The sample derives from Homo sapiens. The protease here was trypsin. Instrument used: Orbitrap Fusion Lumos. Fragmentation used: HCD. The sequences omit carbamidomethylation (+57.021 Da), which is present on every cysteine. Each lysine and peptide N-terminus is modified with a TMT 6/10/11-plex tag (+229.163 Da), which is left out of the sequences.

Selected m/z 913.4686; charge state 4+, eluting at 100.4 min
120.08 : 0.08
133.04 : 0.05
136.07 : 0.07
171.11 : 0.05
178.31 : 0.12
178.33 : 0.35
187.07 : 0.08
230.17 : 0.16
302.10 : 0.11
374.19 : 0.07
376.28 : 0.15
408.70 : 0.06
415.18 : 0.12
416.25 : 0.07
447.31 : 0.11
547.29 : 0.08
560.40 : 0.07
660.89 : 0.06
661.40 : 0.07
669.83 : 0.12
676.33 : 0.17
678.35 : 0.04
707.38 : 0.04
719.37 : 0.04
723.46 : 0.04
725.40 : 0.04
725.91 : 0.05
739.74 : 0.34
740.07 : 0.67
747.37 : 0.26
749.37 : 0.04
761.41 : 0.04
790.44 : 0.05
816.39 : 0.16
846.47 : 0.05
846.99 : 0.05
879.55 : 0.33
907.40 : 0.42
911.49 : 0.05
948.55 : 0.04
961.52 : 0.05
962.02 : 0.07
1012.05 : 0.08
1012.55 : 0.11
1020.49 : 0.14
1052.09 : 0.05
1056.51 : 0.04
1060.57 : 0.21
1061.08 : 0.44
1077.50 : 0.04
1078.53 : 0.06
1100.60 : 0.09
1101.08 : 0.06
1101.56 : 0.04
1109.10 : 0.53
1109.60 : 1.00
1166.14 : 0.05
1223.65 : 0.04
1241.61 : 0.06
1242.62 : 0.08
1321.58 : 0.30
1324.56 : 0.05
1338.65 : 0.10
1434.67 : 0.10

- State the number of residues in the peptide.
  28 residues in total.

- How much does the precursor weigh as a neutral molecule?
  Computed: 3649.845 Da. Method: (m/z − 1.00728) × 4.

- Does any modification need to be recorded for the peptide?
  Affirmative: deamidation on N22.

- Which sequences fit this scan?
    WMEACLGEDLPPTTELEEGLRN[Deamidated]GVYLAK, probability 0.98

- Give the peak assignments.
  376.28 y1
447.31 y2
560.40 y3
723.46 y4
879.55 y6
660.89 y10(2+)
846.47 y13(2+)
961.52 y15(2+)
1012.05 y16(2+)
1060.57 y17(2+)
707.38 y17(3+)
1109.10 y18(2+)
739.74 y18(3+)
416.25 b1
547.29 b2
676.33 b3
747.37 b4
907.40 b5
1020.49 b6
1077.50 b7
1321.58 b9
1434.67 b10
1100.60 y18-NH3(2+)
171.11 internal LG
187.07 internal GE
302.10 internal GED
415.18 internal LGED
133.04 imm. C(cam)
136.07 imm. Y
230.17 intact tag
661.40 y10(2+) isotope
740.07 y18(3+) isotope
962.02 y15(2+) isotope
1012.55 y16(2+) isotope
1061.08 y17(2+) isotope
1109.60 y18(2+) isotope